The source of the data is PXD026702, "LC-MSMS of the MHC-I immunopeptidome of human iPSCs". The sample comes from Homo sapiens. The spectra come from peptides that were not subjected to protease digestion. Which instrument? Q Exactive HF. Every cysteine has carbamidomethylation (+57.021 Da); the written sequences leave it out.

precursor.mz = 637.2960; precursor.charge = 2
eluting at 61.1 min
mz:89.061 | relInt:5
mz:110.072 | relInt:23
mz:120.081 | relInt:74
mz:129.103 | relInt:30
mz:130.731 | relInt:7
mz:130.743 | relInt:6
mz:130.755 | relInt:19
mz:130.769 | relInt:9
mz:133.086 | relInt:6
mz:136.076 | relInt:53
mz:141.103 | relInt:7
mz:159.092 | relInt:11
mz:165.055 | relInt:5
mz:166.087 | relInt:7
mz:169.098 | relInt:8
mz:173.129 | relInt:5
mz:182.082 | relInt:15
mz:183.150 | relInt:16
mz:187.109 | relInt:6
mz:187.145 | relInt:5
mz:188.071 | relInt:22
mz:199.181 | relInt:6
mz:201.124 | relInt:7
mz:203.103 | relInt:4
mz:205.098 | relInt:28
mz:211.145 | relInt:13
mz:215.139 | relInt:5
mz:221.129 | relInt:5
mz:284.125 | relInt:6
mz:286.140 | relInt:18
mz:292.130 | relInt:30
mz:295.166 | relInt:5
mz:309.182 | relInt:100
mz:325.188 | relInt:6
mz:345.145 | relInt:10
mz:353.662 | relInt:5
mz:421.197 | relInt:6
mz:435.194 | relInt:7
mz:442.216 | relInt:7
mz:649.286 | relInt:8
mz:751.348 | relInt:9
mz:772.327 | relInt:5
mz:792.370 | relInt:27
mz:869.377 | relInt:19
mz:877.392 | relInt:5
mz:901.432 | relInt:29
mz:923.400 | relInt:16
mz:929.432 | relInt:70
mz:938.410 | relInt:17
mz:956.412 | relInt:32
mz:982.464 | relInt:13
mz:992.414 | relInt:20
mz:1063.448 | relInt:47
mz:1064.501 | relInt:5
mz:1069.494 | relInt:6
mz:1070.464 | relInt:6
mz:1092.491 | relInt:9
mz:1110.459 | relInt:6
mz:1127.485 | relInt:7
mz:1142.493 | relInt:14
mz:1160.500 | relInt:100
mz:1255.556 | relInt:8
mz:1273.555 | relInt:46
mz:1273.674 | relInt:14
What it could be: {"LPADVEHGYSW": "99%"}
Mods: none; Formula: C59H80N14O18; Monoisotopic mass: 1272.5775 Da; Explained intensity: 35%; Protein match: Transmembrane protein 178A (TMEM178A, Q8NBL3); Residues: 246-256; Precursor neutral mass: 1272.577 Da; Order not fixed by the main ion series: V5-Y9
Annotated peaks: y1 at 205.098 | y2 at 292.130 | y7 at 877.392 | y8 at 992.414 | y9 at 1063.448 | y10 at 1160.500 | b2 at 211.145 | b9 at 982.464 | b10 at 1069.494 | y10-H2O at 1142.493 | a2 at 183.150 | PAD internal at 284.125 | ADV internal at 286.140 | H immonium at 110.072 | Y immonium at 136.076 | W immonium at 159.092